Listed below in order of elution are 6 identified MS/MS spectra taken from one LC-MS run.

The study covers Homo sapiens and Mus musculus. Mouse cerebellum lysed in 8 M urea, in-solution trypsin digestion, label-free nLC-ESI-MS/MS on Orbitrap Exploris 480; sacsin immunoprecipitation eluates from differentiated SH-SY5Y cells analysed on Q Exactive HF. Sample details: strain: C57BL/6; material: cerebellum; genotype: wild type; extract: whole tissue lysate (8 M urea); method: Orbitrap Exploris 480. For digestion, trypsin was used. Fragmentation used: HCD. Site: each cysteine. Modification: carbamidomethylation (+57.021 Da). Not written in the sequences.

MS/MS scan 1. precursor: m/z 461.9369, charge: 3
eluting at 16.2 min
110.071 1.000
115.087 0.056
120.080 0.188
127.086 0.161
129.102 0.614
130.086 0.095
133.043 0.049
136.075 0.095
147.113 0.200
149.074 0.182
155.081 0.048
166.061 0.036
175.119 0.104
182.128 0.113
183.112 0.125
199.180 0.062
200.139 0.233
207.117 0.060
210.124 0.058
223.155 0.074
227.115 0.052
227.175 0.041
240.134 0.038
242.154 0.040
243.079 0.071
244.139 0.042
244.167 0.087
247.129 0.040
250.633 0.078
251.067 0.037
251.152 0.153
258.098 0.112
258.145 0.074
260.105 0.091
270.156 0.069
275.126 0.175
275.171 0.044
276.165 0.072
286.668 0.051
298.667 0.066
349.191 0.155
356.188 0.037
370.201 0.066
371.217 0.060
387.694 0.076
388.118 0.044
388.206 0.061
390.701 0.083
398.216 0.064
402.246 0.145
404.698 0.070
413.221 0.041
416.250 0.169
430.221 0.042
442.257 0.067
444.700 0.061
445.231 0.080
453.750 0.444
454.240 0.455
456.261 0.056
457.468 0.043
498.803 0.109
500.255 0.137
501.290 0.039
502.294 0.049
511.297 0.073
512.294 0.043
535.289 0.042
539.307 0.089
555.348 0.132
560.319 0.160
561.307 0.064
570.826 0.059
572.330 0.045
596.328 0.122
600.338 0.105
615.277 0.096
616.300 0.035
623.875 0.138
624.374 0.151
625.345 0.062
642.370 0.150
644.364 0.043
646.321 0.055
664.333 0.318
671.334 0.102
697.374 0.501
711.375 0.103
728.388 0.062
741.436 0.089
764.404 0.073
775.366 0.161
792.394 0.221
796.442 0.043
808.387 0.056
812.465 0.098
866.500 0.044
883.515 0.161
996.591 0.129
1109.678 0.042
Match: HHLLAAVNRQPK
Estimated probability: 0.99
Lower-ranked matches: none found
Peak identities: 110.071 imm. H | 129.102 y1-H2O | 147.113 y1 | 275.126 b2 | 416.250 y11(3+) | 883.515 y8 | 251.152 b4(2+) | 624.374 y11(2+) M+1 | 642.370 y5 | 623.875 y11(2+) | 555.348 y10(2+) | 996.591 y9 | 498.803 y9(2+) | 812.465 y7 | 130.086 y1-NH3 | 741.436 y6 | 244.167 y2 | 511.297 y4-NH3 | 442.257 y8(2+) | 370.201 b3-H2O | 625.345 b6-H2O | 388.206 b3 | 371.217 y6(2+) | 570.826 b10(2+) | 456.261 parent-NH3(3+) | 286.668 b5(2+) | 572.330 b5 | 866.500 y8-NH3 | 1109.678 y10 | 247.129 a2 | 501.290 b4

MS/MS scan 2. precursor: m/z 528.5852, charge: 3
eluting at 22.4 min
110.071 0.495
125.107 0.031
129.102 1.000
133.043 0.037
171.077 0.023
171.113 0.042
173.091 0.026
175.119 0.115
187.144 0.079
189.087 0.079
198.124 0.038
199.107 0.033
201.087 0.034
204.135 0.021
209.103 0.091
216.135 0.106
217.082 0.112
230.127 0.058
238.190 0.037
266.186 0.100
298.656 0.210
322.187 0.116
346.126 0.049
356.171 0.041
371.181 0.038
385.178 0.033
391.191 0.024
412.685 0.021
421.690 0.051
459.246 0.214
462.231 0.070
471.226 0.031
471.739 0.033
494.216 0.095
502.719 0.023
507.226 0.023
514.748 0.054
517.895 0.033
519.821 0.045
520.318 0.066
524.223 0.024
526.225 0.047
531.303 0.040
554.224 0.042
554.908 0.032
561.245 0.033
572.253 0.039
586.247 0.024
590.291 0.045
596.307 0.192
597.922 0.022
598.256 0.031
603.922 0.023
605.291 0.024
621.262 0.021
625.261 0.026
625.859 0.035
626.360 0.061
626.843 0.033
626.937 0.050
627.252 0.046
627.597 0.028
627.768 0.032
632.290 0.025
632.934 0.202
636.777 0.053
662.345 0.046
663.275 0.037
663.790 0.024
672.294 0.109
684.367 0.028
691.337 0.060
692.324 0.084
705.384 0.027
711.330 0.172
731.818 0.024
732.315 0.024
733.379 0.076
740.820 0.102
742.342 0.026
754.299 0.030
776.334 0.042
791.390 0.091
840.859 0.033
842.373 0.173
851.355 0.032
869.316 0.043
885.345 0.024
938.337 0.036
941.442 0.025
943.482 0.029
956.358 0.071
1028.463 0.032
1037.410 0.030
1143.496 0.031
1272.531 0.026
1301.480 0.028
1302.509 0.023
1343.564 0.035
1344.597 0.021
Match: VRQFMACTQASER
Estimated probability: 0.90
Lower-ranked matches: none found
Peak identities: 175.119 y1 | 733.379 b6 | 462.231 y4 | 691.337 y6 | 662.345 b5 | 590.291 y5 | 531.303 b4 | 133.043 imm. C(cam) | 705.384 a6 | 632.290 b11-NH3(2+) | 391.191 y3

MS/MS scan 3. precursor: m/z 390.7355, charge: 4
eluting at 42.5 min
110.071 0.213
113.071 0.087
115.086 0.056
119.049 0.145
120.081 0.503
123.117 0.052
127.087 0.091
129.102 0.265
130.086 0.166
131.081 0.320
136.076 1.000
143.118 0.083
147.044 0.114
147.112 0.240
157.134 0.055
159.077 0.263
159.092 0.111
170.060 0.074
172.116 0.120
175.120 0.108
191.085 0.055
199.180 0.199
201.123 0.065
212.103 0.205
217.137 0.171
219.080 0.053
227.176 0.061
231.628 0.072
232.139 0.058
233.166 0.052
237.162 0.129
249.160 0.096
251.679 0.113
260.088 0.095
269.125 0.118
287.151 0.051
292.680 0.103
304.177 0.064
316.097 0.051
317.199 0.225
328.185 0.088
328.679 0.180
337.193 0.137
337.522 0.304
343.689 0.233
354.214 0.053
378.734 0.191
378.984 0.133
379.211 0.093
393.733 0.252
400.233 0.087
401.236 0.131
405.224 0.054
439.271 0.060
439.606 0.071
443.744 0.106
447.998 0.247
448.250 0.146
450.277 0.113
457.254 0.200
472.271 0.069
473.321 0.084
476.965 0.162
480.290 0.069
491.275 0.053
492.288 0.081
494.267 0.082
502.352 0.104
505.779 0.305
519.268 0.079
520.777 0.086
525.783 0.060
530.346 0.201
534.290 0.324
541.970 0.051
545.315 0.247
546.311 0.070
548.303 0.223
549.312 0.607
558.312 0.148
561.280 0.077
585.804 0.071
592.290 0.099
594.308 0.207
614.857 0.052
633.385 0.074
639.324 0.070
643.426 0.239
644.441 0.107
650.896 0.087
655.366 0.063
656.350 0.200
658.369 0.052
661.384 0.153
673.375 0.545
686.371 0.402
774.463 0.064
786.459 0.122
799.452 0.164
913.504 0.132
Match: MIRFILIQNRAGK
Estimated probability: 0.99
Lower-ranked matches: none found
Peak identities: 673.375 y6 | 120.081 imm. F | 129.102 y1-H2O | 393.733 y7(2+) | 545.315 y5 | 147.112 y1 | 548.303 b4 | 530.346 internal IRFI | 656.350 y6-NH3 | 378.734 b6-H2O(2+) | 328.679 y6-NH3(2+) | 217.137 a2 | 130.086 y1-NH3 | 476.965 y12(3+) | 661.384 b5 | 337.193 y6(2+) | 401.236 b3 | 786.459 y7 | 450.277 y8(2+) | 439.606 y11(3+) M+1 | 201.123 b3(2+) | 774.463 b6 | 439.271 y11(3+)
Further peaks fit a co-eluting peptide: TGPNLHGLFGR, charge 3, m/z 390.21; its peaks: 159.077 b2 | 175.120 y1 | 232.139 y2 | 379.211 y3 | 549.312 y5 | 686.371 y6 | 913.504 y8

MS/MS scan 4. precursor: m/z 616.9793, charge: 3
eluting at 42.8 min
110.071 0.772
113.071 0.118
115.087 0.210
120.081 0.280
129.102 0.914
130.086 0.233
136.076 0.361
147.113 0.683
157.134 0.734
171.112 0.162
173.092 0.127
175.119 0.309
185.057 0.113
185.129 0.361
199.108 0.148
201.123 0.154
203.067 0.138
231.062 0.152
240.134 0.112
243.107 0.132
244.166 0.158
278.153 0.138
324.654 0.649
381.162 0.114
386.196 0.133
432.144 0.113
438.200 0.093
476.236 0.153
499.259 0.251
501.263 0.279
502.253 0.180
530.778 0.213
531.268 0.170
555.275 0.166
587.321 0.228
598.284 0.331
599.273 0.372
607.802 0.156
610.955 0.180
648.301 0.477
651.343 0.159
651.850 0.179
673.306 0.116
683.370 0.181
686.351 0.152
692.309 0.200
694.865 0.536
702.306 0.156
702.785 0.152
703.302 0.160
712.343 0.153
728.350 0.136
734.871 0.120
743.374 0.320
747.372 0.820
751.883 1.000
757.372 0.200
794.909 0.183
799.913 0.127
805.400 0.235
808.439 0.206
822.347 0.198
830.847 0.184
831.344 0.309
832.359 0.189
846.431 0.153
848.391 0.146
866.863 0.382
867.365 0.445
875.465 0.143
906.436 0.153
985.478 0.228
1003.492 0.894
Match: KGESVM[+15.9949]VVPTLSEEEAK
Estimated probability: 0.99
Lower-ranked matches: none found
Peak identities: 751.883 b14(2+) | 129.102 y1-H2O | 1003.492 y9 | 747.372 b7 | 147.113 y1 | 324.654 b6(2+) | 648.301 b6 | 501.263 b5 | 805.400 y7 | 130.086 y1-NH3 | 985.478 y9-H2O | 692.309 y6 | 683.370 b7-CH4SO | 502.253 y9(2+) | 555.275 y15(3+) | 201.123 y2-NH3 | 906.436 y8 | 846.431 b8 | 476.236 y4

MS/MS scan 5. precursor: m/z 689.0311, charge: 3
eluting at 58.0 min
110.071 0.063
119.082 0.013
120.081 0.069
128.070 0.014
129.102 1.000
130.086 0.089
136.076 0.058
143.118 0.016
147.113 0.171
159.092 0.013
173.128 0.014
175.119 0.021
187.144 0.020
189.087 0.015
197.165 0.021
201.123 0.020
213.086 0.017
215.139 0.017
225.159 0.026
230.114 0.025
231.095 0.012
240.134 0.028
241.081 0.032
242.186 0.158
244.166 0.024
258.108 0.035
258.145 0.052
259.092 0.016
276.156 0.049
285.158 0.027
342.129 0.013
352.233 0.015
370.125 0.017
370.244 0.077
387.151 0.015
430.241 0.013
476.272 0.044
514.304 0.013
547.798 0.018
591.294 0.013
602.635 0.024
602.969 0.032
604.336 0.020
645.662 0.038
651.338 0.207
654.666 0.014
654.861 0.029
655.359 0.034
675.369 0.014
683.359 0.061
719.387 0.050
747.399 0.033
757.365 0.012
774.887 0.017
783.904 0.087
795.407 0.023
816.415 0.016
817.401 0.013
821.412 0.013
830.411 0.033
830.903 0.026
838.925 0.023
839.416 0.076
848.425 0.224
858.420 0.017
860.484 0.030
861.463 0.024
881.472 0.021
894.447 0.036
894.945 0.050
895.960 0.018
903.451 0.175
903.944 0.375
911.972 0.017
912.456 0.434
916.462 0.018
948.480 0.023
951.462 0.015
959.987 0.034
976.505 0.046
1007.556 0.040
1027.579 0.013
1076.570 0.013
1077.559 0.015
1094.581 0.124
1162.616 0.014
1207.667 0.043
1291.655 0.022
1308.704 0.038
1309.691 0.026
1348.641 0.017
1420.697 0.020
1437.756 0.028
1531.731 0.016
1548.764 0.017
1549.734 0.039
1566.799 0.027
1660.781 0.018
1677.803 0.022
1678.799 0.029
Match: LKQEEETLSFIRDSLEK
Estimated probability: 0.99
Lower-ranked matches: none found
Peak identities: 129.102 y1-H2O | 912.456 y15(2+) | 903.944 y15-NH3(2+) | 848.425 y14(2+) | 651.338 b11-NH3(2+) | 903.451 y15-H2O(2+) | 147.113 y1 | 242.186 b2 | 1094.581 y9 | 130.086 y1-NH3 | 783.904 y13(2+) | 370.244 b3 | 839.416 y14-H2O(2+) | 120.081 imm. F | 683.359 parent-NH3(3+) | 258.145 y2-H2O | 719.387 y12(2+) | 276.156 y2 | 976.505 y16(2+) | 476.272 y4 | 1207.667 y10 | 1007.556 y8 | 1308.704 y11 | 258.108 internal QE | 655.359 y11(2+) M+1 | 959.987 b16(2+) | 747.399 y6 | 830.411 b14-NH3(2+) | 241.081 internal EE-H2O | 860.484 y7 | 1678.799 y14-NH3 | 654.861 y11(2+) | 1437.756 y12 | 1566.799 y13 | 225.159 b2-NH3 | 230.114 internal QE-CO | 838.925 b14(2+) | 795.407 b13(2+) | 201.123 internal LS | 187.144 internal TL-CO | 604.336 y10(2+) | 547.798 y9(2+) | 215.139 internal TL | 858.420 b7 | 259.092 internal EE | 387.151 internal QEE | 352.233 b3-H2O | 1077.559 y9-NH3 | 173.128 internal LS-CO | 1076.570 y9-H2O | 591.294 y5 | 757.365 b6

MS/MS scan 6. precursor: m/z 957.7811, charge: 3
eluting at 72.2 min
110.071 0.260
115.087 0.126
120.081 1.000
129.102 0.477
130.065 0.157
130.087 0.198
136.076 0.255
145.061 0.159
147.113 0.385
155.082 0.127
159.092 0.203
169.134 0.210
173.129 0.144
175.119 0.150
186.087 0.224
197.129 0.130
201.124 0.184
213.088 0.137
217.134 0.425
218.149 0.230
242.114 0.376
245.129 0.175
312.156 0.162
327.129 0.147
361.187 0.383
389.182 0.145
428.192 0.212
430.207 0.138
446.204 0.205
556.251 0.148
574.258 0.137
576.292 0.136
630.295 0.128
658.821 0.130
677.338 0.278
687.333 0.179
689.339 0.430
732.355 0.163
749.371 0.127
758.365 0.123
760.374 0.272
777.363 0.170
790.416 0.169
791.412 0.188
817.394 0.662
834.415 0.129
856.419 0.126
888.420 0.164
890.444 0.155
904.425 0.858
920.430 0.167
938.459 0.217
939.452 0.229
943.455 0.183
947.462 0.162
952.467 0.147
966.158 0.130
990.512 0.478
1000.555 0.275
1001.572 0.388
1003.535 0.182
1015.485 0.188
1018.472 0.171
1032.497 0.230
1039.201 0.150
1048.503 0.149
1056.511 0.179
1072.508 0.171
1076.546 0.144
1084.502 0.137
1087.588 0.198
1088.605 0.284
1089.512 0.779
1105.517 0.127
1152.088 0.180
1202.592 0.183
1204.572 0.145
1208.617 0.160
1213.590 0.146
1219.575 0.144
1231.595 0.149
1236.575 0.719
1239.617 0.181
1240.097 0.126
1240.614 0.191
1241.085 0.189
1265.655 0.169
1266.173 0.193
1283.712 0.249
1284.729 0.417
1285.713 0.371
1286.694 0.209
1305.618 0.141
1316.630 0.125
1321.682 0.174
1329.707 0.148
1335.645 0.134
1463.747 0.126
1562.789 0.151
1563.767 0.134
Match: SGPFGQVFRPDNFIFGQCGAGNNWAK
Estimated probability: 0.90
Lower-ranked matches: none found
Peak identities: 120.081 imm. F | 817.394 y8 | 129.102 y1-H2O | 689.339 y6 | 147.113 y1 | 361.187 a4 | 242.114 b3 | 760.374 y7 | 218.149 y2 | 939.452 b17-NH3(2+) | 186.087 internal GAG | 428.192 b5-H2O | 446.204 b5 | 159.092 imm. W | 130.087 y1-NH3 | 201.124 y2-NH3 | 145.061 b2 | 1562.789 b14 | 556.251 b6-H2O | 327.129 internal PDN | 1213.590 y21(2+) | 1204.572 y21-H2O(2+) | 389.182 b4 | 430.207 internal PFGQ | 574.258 b6